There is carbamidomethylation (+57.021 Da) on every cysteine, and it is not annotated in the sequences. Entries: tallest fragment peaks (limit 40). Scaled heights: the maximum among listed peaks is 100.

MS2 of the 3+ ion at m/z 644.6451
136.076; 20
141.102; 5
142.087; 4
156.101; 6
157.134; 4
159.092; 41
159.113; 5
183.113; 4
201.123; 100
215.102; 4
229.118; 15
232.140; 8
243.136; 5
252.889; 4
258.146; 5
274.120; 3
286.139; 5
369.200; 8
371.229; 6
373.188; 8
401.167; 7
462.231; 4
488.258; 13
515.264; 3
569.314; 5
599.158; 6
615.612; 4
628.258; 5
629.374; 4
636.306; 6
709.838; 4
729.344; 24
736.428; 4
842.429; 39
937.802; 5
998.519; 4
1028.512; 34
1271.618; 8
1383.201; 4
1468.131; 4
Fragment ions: 232.140 = y2, 369.200 = y3, 569.314 = y5, 729.344 = y6, 842.429 = y7, 1028.512 = y8, 1271.618 = y10, 636.306 = y10++, 709.838 = y11++, 229.118 = b2, 401.167 = b4, 201.123 = a2, 274.120 = internal-LC, 286.139 = internal-IDG, 159.092 = W immonium
Likeliest peptide: DIDGLFGWWLCSLHGR [very high, 99%]
Calculated mass: 1930.9148 Da | Precursor error: -0.7 ppm | Matched intensity: 69% | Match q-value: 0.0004 | From protein: SH3 domain-containing protein (NEMVEDRAFT_v1g39916, A7RHE5)

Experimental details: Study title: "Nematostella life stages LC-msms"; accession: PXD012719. This sample is of Nematostella vectensis origin. Peptides were generated by digestion with trypsin. Analysis was carried out on Q Exactive. Charge deconvolution was applied to those fragments whose charge was readable.